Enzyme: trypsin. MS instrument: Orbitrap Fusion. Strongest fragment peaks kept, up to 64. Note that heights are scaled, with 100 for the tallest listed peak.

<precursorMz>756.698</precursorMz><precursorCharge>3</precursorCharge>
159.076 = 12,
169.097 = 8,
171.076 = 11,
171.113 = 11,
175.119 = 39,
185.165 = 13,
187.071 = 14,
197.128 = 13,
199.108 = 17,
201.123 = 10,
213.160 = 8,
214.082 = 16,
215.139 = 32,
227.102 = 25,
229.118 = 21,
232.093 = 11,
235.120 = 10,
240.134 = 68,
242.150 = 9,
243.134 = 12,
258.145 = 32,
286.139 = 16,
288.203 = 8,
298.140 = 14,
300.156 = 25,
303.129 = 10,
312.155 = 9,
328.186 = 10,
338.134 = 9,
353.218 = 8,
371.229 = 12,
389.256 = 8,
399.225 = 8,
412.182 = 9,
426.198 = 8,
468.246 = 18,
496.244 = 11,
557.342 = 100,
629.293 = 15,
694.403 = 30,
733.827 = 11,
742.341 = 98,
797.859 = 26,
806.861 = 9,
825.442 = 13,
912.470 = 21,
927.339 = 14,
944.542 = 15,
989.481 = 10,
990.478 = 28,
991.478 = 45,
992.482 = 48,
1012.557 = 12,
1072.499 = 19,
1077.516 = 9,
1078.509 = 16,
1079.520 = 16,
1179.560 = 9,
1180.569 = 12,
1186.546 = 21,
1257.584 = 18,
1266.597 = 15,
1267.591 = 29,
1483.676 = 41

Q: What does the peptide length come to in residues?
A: Length: 21 residues.

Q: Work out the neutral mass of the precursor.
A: A neutral mass of 2267.072 Da follows from (m/z − 1.00728) × 3.

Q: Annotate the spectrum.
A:
175.119 y1 +R
288.203 y2 +L
557.342 y5 +PAT
694.403 y6 +H
825.442 y7 +M
912.470 y8 +S
1072.499 y9 +C[Carbamidomethyl]
1186.546 y10 +N
1257.584 y11 +A
629.293 y11^2
1483.676 y13 +PE
742.341 y13^2
806.861 y14^2 +E
159.076 b2 +AS
258.145 b3 +V
371.229 b4 +L
733.827 y13-17^2
797.859 y14-18^2
240.134 b3-18
353.218 b4-18
468.246 b5-18
1179.560 b12-17
169.097 PA internal
171.113 AV internal
185.165 VL-28 internal
187.071 DA internal
197.128 TL-18 internal
199.108 EP-28 internal
201.123 LD-28 internal
213.160 VL internal
215.139 TL internal
227.102 EP internal
229.118 LD internal
235.120 HP internal
286.139 DAV internal
298.140 PEA internal
300.156 LDA internal
328.186 VLD internal
399.225 VLDA internal
412.182 PEAN internal
1180.569 b12-17 13C

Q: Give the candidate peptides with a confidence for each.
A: ASVLDAVEPEANC[Carbamidomethyl]SMHPATLR (prob. 99%)

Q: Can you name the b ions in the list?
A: b2, b3 and b4.

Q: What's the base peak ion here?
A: The signal at m/z 557.342 corresponds to y5, namely the last 5 residues (PATLR), charge 1+.